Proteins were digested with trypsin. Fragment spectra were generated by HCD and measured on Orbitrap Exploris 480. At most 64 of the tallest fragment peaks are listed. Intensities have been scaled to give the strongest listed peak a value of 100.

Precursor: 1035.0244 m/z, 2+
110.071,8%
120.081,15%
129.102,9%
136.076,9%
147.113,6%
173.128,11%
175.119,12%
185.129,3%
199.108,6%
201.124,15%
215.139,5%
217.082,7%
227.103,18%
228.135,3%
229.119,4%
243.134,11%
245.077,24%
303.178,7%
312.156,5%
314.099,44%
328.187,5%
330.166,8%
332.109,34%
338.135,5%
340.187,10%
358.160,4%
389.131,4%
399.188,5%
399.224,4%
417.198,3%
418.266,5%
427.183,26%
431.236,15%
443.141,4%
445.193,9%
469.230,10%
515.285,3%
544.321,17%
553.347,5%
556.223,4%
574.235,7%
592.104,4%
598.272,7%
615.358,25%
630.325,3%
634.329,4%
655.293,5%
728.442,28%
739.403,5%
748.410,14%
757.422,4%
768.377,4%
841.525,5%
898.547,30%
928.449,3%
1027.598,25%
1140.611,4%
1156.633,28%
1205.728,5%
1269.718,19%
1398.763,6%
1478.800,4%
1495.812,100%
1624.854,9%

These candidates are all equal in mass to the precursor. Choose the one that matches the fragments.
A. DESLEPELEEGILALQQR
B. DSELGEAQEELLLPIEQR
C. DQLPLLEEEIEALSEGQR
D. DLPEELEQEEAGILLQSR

The answer is A. Matched ions (b and y): 19 for A, 5 for B, 2 for C and 2 for D.

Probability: 99%
Annotation:
* 173.128 = int. SL-CO
* 175.119 = y1
* 185.129 = int. LA
* 199.108 = int. EP-CO
* 201.124 = int. SL
* 215.139 = int. LE-CO
* 217.082 = a2
* 227.103 = int. EP
* 243.134 = int. LE
* 245.077 = b2
* 303.178 = y2
* 312.156 = int. ESL-H2O
* 314.099 = b3-H2O
* 330.166 = int. ESL
* 332.109 = b3
* 340.187 = int. LEP
* 417.198 = a4
* 427.183 = b4-H2O
* 431.236 = y3
* 445.193 = b4
* 469.230 = int. LEPE
* 544.321 = y4
* 556.223 = b5-H2O
* 574.235 = b5
* 598.272 = int. PELEE
* 615.358 = y5
* 655.293 = int. PELEEG
* 728.442 = y6
* 739.403 = y13-H2O++
* 748.410 = y13++
* 841.525 = y7
* 898.547 = y8
* 1027.598 = y9
* 1156.633 = y10
* 1269.718 = y11
* 1398.763 = y12
* 1495.812 = y13
* 1624.854 = y14